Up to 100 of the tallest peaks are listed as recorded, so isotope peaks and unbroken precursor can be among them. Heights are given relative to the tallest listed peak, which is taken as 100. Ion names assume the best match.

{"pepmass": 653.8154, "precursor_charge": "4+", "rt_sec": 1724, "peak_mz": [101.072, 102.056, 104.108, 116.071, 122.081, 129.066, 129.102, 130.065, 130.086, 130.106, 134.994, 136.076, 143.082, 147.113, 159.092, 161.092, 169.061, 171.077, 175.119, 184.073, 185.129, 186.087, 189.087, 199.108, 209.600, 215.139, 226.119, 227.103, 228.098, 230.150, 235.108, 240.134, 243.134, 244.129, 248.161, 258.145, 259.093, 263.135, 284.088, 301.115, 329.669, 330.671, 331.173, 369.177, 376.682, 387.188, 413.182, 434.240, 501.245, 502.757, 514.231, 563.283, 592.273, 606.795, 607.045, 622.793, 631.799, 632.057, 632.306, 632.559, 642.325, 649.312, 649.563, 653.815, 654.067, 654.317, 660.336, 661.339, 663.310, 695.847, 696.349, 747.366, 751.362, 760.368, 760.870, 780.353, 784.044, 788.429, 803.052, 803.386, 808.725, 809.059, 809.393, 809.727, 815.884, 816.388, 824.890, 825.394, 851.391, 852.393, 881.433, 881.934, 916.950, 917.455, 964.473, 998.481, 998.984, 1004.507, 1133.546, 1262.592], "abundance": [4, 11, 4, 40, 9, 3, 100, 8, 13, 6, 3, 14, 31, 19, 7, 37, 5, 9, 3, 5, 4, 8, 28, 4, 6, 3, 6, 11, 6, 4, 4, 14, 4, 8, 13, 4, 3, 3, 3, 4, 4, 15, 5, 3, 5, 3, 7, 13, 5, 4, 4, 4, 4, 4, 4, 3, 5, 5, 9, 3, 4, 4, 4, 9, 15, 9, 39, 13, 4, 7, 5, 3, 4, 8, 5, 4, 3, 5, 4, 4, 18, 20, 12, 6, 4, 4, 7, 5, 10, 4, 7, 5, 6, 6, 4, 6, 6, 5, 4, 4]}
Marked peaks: 147.113 y1, 248.161 y2, 434.240 y3, 563.283 y4, 660.336 y5, 330.671 y5²⁺, 788.429 y6, 1004.507 y8, 502.757 y8²⁺, 1133.546 y9, 1262.592 y10, 631.799 y10²⁺, 695.847 y11²⁺, 760.368 y12²⁺, 824.890 y13²⁺, 881.433 y14²⁺, 916.950 y15²⁺, 998.481 y16²⁺, 808.725 y20³⁺, 606.795 y20⁴⁺, 632.057 y21⁴⁺, 189.087 b2, 780.353 b7, 851.391 b8, 964.473 b9, 129.102 y1-H2O, 130.086 y1-NH3, 230.150 y2-H2O, 116.071 y2-NH3²⁺, 642.325 y5-H2O, 622.793 y10-H2O²⁺, 751.362 y12-H2O²⁺, 815.884 y13-H2O²⁺, 171.077 b2-H2O, 228.098 b3-H2O, 161.092 a2, 649.312 parent-H2O⁴⁺, 649.563 parent-NH3⁴⁺, 653.815 parent⁴⁺, 185.129 internal AL, 186.087 internal GQ, 199.108 internal PE-CO, 215.139 internal LE-CO, 227.103 internal PE, 235.108 internal YA, 240.134 internal EK-H2O, 243.134 internal LE, 244.129 internal DK, 258.145 internal EK, 259.093 internal EE, 301.115 internal GQD, 369.177 internal EEK-H2O, 387.188 internal EEK, 413.182 internal PEW, 514.231 internal PEWT, 101.072 Q immonium, 102.056 E immonium, 136.076 Y immonium, 159.092 W immonium, 130.106 y1-H2O M+1, 331.173 y5²⁺ M+1, 607.045 y20⁴⁺ M+1, 632.306 y21⁴⁺ M+1, 632.559 y21⁴⁺ M+2, 654.067 parent⁴⁺ M+1, 654.317 parent⁴⁺ M+2, 661.339 y5 M+1, 696.349 y11²⁺ M+1, 760.870 y12²⁺ M+1, 809.059 y20³⁺ M+1, 809.393 y20³⁺ M+2, 809.727 y20³⁺ M+3, 816.388 y13-H2O²⁺ M+1, 825.394 y13²⁺ M+1, 852.393 b8 M+1, 881.934 y14²⁺ M+1, 917.455 y15²⁺ M+1, 998.984 y16²⁺ M+1
Best hit: STGQDKYALEEKEESEKPEWTK
Confidence: 99%
Chemical formula: C113H174N28O43; Monoisotopic mass: 2611.2290 Da; Precursor error: +1.4 ppm; Matched intensity: 85%; Bonds covered: 17 of 21; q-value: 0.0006; Precursor neutral mass: 2611.232 Da

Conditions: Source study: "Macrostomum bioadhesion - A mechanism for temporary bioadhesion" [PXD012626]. Sample organism: Macrostomum lignano. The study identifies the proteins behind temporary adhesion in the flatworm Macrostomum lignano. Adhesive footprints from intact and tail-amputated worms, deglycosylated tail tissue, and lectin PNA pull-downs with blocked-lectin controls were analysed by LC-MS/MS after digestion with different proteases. Recorded for this sample: strain: DV1. For digestion, trypsin was used. Fragmentation: HCD; instrument: Q Exactive.